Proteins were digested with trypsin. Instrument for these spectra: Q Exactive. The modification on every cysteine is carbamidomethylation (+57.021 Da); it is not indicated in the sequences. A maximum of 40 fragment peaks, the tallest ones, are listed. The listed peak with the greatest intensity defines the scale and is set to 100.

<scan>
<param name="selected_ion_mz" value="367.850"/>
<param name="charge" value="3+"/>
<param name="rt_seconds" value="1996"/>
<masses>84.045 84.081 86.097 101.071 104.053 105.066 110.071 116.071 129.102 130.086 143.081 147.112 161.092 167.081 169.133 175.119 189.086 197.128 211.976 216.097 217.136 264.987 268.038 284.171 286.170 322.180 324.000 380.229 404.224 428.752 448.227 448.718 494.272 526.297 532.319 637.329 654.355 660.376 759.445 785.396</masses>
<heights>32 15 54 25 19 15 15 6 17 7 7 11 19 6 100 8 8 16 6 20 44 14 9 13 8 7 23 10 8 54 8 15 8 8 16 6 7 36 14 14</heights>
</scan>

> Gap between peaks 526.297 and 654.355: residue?
The spacing comes out at 128.058. That corresponds to glutamine (Q), residue mass 128.059.

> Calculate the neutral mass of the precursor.
Subtract 1.00728 from the m/z and multiply the result by 3: 1100.528 Da.

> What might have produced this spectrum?
TSQMQELHK
How sure: 99%
Not ruled out: none

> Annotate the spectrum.
imm. E-18 84.045; imm. K-17 84.081; imm. L/I 86.097; imm. Q 101.071; imm. M 104.053; imm. H 110.071; y(1)-18 129.102; y(1)-17 130.086; y(1) 147.112; a(2) 161.092; b(2) 189.086; y(2) 284.171; y(3)-17 380.229; y(7)-18^2 448.227; y(7)-17^2 448.718; y(4) 526.297; y(5)-17 637.329; y(5) 654.355; y(6) 785.396

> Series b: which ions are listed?
b2.

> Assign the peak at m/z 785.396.
Ion y(6) is the peak at m/z 785.396: the last 6 residues (MQELHK), charge 1+.

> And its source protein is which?
U4/U6 small nuclear ribonucleoprotein Prp4 (PRPF4, O43172, Homo sapiens), residues 208 to 216 (shared; other genes: 1).

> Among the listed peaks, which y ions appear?
y1, y2, y4, y5 and y6.